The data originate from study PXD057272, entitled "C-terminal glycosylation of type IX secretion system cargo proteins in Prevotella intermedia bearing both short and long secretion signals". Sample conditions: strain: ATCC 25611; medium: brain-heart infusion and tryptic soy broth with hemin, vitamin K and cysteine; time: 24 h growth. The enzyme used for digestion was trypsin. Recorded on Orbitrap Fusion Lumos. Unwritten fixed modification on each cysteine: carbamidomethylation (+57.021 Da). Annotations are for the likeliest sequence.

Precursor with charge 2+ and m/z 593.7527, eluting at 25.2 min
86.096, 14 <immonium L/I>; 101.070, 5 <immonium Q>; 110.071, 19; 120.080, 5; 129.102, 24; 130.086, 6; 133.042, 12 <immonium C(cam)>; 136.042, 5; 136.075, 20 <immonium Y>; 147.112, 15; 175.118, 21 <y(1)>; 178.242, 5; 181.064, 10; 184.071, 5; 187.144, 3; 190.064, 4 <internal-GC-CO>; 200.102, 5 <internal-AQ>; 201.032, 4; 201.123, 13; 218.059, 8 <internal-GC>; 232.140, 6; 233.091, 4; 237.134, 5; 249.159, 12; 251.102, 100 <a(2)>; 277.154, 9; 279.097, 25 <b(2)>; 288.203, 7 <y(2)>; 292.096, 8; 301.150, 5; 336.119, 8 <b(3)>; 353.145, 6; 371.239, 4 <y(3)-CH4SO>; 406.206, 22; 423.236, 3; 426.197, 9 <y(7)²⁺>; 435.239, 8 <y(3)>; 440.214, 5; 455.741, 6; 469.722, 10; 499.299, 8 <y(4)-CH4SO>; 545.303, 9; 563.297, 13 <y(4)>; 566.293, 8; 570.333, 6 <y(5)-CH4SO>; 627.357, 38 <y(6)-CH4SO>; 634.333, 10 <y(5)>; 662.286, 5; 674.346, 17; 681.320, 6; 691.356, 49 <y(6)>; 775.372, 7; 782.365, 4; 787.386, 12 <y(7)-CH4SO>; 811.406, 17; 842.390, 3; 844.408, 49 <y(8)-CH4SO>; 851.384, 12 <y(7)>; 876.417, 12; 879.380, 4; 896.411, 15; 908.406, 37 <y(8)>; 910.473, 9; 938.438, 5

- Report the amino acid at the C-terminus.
  Arginine, R.

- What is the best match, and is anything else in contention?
  DYGCGAQM[Oxidation]LR
Posterior probability: 99%

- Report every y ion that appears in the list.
  y1, y2, y3, y4, y5, y6, y7 and y8.

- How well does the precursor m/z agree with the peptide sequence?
  Compared with the calculated m/z (593.7526), the error amounts to +0.1 ppm.